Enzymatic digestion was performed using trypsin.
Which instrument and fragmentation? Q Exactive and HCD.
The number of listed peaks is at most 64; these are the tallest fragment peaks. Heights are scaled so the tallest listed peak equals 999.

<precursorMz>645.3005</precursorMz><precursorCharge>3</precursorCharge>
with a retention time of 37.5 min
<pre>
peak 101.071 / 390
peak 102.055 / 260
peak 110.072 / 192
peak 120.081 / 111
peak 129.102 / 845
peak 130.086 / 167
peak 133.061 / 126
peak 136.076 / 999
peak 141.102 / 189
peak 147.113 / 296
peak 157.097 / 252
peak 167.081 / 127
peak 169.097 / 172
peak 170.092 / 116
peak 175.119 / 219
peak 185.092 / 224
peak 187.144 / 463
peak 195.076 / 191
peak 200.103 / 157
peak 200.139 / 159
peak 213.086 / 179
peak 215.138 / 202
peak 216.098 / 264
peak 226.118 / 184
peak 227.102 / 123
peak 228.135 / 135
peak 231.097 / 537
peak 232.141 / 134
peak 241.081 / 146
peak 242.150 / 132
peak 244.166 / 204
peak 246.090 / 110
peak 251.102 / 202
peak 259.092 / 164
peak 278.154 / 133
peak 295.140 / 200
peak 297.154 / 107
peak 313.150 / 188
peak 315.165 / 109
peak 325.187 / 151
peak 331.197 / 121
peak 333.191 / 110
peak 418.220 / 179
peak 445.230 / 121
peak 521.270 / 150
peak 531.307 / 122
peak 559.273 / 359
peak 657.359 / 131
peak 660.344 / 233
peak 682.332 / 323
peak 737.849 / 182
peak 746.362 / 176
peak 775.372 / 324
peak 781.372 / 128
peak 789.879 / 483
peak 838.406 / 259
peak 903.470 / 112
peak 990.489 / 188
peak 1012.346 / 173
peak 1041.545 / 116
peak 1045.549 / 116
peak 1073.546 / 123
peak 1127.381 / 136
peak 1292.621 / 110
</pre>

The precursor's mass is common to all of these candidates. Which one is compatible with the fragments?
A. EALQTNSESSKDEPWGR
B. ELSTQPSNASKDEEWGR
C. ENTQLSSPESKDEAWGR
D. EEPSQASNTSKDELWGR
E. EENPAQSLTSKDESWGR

The answer is D.

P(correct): 0.99
Interpreted peaks:
y1+ 175.119
y2+ 232.141
y3+ 418.220
y4+ 531.307
y5+ 660.344
y6+ 775.372
y7+ 903.470
y11+ 1292.621
y12++ 682.332
y13++ 746.362
y14++ 789.879
y15++ 838.406
y15+++ 559.273
b2+ 259.092
y9-H2O+ 1073.546
y13-NH3++ 737.849
y14-NH3++ 781.372
b2-H2O+ 241.081
a1+ 102.055
a2+ 231.097
int. PSQ-H2O 295.140
int. PSQ 313.150
immonium Q 101.071